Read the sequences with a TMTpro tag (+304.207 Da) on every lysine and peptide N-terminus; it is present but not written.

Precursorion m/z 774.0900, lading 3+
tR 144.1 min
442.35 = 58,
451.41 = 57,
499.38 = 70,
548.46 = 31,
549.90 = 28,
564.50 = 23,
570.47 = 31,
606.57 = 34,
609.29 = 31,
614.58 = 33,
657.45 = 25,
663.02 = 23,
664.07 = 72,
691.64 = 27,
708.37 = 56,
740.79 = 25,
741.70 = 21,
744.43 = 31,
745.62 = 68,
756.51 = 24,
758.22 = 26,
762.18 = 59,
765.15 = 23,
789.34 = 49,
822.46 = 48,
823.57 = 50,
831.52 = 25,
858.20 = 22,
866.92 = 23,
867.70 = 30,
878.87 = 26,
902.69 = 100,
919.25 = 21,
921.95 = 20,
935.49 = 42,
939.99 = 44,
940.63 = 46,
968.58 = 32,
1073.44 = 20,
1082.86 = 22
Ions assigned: [(442.35, "y4"), (499.38, "y5"), (570.47, "y6"), (657.45, "y7"), (744.43, "y8"), (831.52, "y9"), (822.46, "b5"), (935.49, "b6"), (664.07, "b9^2"), (745.62, "b10^2"), (789.34, "b11^2"), (939.99, "b15^2"), (1073.44, "b18^2"), (823.57, "b12-H2O^2"), (866.92, "b13-H2O^2"), (902.69, "b14-H2O^2")]
Candidate: TLFGVLYEVYSSSAGPAVR (90%)
Elemental formula: C101[13C]7H167N23[15N]2O31
Mass error: +2.0 ppm
Matched intensity: 51%
Backbone bonds with an ion: 10 of 18
Protein's organism: Homo sapiens
Precursor neutral mass: 2319.248 Da
Residues the ladder does not order: T1-V5, Y7-V9, P16-V18

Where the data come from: Derived from Homo sapiens. The sample: strain: HEK293T; material: cultured cells; extract: AHA-labelled newly synthesized proteins, streptavidin enrichment. The proteins underwent trypsin digestion. Instrument used: Orbitrap Fusion Lumos. Fragmentation used: CID. MS2 resolution: low (0.5 m/z tolerance).